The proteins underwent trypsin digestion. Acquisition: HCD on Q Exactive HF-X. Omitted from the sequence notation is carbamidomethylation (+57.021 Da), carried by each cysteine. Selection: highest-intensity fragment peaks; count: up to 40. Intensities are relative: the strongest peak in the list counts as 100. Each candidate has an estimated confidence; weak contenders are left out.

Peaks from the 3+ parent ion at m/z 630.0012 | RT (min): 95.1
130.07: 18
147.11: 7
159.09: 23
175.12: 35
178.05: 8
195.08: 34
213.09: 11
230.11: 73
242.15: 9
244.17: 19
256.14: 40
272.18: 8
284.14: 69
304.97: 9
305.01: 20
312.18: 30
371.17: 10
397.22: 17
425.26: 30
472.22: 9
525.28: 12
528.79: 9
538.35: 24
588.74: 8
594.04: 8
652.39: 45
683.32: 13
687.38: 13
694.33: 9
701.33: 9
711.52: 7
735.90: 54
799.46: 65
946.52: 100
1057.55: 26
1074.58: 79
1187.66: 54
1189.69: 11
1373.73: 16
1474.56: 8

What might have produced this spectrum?
- TQTSPWLQFFNLLHR	very strong, 99%

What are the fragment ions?
y7 (946.52) | y8 (1074.58) | b2 (230.11) | internal-PW (284.14) | y6 (799.46) | y11^2 (735.90) | y9 (1187.66) | y5 (652.39) | internal-PW-CO (256.14) | y1 (175.12) | y3 (425.26) | y2 (312.18) | y8-NH3 (1057.55) | y4 (538.35) | imm(W) (159.09) | internal-PWL (397.22) | y10^2 (687.38) | b6-H2O (683.32) | internal-PWLQ (525.28) | b2-NH3 (213.09) | internal-SPW (371.17) | internal-TSPW (472.22) | internal-LQ (242.15) | b6 (701.33)

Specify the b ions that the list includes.
b2 and b6.

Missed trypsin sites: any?
No, none.